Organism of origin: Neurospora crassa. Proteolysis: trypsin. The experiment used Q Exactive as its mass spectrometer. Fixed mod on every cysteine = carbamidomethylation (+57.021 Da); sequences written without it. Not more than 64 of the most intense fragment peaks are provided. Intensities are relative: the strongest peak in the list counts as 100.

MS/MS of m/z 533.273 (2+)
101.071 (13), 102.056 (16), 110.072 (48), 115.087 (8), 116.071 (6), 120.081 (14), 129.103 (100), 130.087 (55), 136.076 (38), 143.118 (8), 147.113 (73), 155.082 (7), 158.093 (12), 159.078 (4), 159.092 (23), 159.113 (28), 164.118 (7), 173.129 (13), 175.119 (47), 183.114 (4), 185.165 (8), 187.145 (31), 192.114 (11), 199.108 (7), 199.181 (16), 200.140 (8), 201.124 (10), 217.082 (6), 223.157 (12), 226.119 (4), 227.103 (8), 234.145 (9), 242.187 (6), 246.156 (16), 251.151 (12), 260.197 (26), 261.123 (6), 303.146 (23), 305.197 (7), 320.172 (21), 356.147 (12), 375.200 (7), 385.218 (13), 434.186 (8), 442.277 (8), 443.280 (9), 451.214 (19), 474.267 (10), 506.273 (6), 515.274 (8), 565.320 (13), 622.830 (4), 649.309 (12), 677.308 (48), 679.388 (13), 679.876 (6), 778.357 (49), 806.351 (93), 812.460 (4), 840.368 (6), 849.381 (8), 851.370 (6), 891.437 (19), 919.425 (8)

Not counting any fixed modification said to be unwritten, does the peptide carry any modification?
The answer is no.

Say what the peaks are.
147.113 → y1 +K
260.197 → y2 +L
320.172 → b2 +YR
451.214 → b3 +M
677.308 → b5 +PE
806.351 → b6 +E
129.103 → y1-H2O
130.087 → y1-NH3
242.187 → y2-H2O
303.146 → b2-NH3
434.186 → b3-NH3
649.309 → a5
778.357 → a6
356.147 → internal-PEE
102.056 → imm(E)
136.076 → imm(Y)

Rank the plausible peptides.
YRMPEELK, 99%

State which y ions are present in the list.
y1 and y2.

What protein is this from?
Phosphotransferase (emp-1, V5IP98), residues 115 to 122.

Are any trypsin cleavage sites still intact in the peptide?
The missed-cleavage count is 1, with no cut after R2.